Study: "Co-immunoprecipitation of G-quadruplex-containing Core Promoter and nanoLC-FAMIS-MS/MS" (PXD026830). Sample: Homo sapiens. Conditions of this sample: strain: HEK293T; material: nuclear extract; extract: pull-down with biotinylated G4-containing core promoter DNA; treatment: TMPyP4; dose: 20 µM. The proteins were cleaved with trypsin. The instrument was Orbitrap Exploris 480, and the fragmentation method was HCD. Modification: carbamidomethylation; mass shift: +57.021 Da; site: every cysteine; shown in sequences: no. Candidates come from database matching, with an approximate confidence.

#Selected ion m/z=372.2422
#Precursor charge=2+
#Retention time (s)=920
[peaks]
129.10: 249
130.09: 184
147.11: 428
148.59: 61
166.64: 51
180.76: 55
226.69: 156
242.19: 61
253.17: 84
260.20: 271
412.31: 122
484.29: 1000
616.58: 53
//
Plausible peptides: {"KVANALK": 0.85}
Mods: none
Formula: C33H62N10O9
Calculated mass: 742.4701 Da
Error: -0.4 ppm
Intensity explained: 79%
Cleavages seen: 2 of 6
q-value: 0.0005
Organism: Homo sapiens
Neutral mass: 742.470 Da
Residues whose order the peaks leave open: K1-A5
Fragment ions: y1 (147.11); y2 (260.20); b5 (484.29); y1-H2O (129.10); y1-NH3 (130.09); y2-H2O (242.19)